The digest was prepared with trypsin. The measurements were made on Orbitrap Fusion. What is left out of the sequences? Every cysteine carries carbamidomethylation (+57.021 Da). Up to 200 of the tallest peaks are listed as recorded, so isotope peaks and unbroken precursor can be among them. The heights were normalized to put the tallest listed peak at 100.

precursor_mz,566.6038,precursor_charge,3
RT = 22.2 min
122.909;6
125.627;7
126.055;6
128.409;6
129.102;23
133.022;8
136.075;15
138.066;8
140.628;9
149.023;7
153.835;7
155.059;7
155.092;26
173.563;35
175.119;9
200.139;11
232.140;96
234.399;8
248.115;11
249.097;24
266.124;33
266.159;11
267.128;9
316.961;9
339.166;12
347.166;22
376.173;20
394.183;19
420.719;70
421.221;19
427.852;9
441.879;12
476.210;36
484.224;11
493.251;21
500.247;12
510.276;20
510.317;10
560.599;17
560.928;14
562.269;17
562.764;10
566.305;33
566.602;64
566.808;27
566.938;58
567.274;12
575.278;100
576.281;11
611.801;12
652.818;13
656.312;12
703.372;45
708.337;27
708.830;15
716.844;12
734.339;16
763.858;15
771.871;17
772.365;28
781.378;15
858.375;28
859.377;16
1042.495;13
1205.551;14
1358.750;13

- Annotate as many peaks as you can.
  575.28 y5 | 232.14 y2 | 420.72 y7²⁺ | 566.60 prec³⁺ | 566.94 prec³⁺+i | 703.37 y6 | 476.21 y4 | 266.12 b2 | 858.38 b7 | 772.37 y13-NH3²⁺ | 708.34 y12-NH3²⁺ | 249.10 b2-NH3 | 347.17 y3 | 493.25 b4 | 376.17 b3-H2O | 394.18 b3 | 421.22 y7²⁺+i | 560.60 prec-H2O³⁺ | 562.27 b9²⁺ | 771.87 y13-H2O²⁺ | 859.38 b7+i | 136.08 imm Y | 1205.55 y10 | 1042.50 y9 | 652.82 y11²⁺ | 656.31 b5 | 716.84 y12²⁺ | 611.80 b10²⁺ | 567.27 prec³⁺+2i | 266.16 internal HK | 248.12 b2-H2O | 576.28 y5+i | 267.13 b2+i | 175.12 y1

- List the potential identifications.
  HQQVYSDHKVEDGR (confidence 0.99)

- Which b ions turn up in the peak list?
  b2, b3, b4, b5, b7, b9 and b10.